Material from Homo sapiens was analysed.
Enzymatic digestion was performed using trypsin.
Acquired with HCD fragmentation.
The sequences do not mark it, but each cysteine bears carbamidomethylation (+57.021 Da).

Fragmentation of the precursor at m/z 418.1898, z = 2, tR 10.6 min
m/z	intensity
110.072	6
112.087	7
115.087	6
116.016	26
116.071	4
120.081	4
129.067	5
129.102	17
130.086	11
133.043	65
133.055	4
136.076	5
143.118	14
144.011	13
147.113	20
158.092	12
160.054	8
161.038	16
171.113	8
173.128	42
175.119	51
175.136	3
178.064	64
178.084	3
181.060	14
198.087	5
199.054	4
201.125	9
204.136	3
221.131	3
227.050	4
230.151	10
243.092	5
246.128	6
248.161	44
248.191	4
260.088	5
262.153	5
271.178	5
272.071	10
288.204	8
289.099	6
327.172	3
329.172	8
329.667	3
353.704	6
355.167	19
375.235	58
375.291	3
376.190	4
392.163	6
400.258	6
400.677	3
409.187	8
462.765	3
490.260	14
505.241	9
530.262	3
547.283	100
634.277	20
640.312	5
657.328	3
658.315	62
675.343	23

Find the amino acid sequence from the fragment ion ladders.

The neutral mass calculated from the precursor m/z 418.1898 and charge 2+ is 834.365 Da.

y-ion ladder, read starting at the C-terminus, from H2O plus a proton (19.018):
y1 175.119: +156.101 = R
y2 288.204: +113.085 = L/I
y3 375.235: +87.031 = S
y4 490.260: +115.025 = D
y5 547.283: +57.023 = G
y6 675.343: +128.060 = Q
From the last y ion up to MH+: 160.03 = C(+57.02)

Calculated mass 834.365 Da; matched peptide CQGDSLR. The masses do not tell L from I, so that choice is not read from the ladders.

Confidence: high, 99%
Explained peaks:
175.119 → y1
288.204 → y2
375.235 → y3
490.260 → y4
547.283 → y5
675.343 → y6
289.099 → b2
158.092 → y1-NH3
271.178 → y2-NH3
530.262 → y5-NH3
657.328 → y6-H2O
658.315 → y6-NH3
329.172 → y6-H2O++
272.071 → b2-NH3
133.043 → a1
409.187 → precursor-H2O++
173.128 → int. SL-CO
201.125 → int. SL
260.088 → int. GDS
112.087 → immonium R-NH3